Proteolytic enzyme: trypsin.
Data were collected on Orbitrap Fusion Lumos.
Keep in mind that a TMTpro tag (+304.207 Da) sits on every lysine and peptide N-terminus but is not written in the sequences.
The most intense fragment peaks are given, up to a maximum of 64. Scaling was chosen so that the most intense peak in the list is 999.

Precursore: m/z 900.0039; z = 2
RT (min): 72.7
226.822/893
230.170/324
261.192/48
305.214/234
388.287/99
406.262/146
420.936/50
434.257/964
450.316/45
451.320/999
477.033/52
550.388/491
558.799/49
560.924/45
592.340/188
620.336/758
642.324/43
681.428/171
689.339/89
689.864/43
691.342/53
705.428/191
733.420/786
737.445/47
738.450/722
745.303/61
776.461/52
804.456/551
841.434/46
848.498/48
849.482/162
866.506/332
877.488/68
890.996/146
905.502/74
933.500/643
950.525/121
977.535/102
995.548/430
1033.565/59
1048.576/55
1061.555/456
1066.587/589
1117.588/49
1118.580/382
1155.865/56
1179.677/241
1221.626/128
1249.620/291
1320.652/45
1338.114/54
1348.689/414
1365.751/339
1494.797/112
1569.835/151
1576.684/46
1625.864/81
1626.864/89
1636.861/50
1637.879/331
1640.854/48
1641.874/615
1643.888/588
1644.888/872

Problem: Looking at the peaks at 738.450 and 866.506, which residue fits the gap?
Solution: The two peaks differ by 128.056; this matches glutamine (Q), residue mass 128.059.

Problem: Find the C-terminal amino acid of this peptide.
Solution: K, lysine.

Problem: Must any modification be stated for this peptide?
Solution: Nope.

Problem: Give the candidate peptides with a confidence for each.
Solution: EWLAEQGMVK
P(correct): 99%

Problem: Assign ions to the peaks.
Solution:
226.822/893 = unassigned
230.170/324 = unassigned
261.192/48 = unassigned
305.214/234 = intact tag
388.287/99 = unassigned
406.262/146 = a1
420.936/50 = unassigned
434.257/964 = b1
450.316/45 = unassigned
451.320/999 = y1
477.033/52 = unassigned
550.388/491 = y2
558.799/49 = unassigned
560.924/45 = unassigned
592.340/188 = a2
620.336/758 = b2
642.324/43 = unassigned
681.428/171 = y3
689.339/89 = unassigned
689.864/43 = unassigned
691.342/53 = unassigned
705.428/191 = a3
733.420/786 = b3
737.445/47 = unassigned
738.450/722 = y4
745.303/61 = unassigned
776.461/52 = a4
804.456/551 = b4
841.434/46 = unassigned
848.498/48 = unassigned
849.482/162 = y5-NH3
866.506/332 = y5
877.488/68 = unassigned
890.996/146 = precursor-H2O²⁺
905.502/74 = a5
933.500/643 = b5
950.525/121 = unassigned
977.535/102 = y6-H2O
995.548/430 = y6
1033.565/59 = a6
1048.576/55 = y7-H2O
1061.555/456 = b6
1066.587/589 = y7
1117.588/49 = unassigned
1118.580/382 = b7
1155.865/56 = unassigned
1179.677/241 = y8
1221.626/128 = a8
1249.620/291 = b8
1320.652/45 = unassigned
1338.114/54 = unassigned
1348.689/414 = b9
1365.751/339 = y9
1494.797/112 = unassigned
1569.835/151 = unassigned
1576.684/46 = unassigned
1625.864/81 = unassigned
1626.864/89 = unassigned
1636.861/50 = unassigned
1637.879/331 = unassigned
1640.854/48 = unassigned
1641.874/615 = unassigned
1643.888/588 = unassigned
1644.888/872 = unassigned